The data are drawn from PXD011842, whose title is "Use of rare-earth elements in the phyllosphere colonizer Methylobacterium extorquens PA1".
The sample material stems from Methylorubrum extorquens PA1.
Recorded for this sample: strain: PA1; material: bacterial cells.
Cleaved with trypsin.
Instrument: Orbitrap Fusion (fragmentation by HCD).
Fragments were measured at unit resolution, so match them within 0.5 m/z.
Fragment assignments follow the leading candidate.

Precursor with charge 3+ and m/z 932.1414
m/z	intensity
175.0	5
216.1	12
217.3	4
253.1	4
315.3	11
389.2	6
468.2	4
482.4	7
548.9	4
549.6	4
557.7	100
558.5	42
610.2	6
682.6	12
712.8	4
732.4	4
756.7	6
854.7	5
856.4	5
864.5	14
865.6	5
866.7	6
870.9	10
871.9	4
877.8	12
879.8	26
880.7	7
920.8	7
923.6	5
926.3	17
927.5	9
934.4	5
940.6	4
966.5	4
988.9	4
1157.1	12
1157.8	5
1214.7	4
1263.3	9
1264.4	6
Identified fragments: y6 864.5; b4 482.4; b2-NH3 253.1; y6 M+1 865.6
Ranking:
#1 LRPDQAAYIGVSQTGPFKPEHYRY via the M+1 peak (confidence 45%)
#2 LRPDQ[Deamidated]AAYIGVSQTGPFKPEHYRY (confidence 5%)
#3 LRPDQAAYIGVSQ[Deamidated]TGPFKPEHYRY (confidence 5%)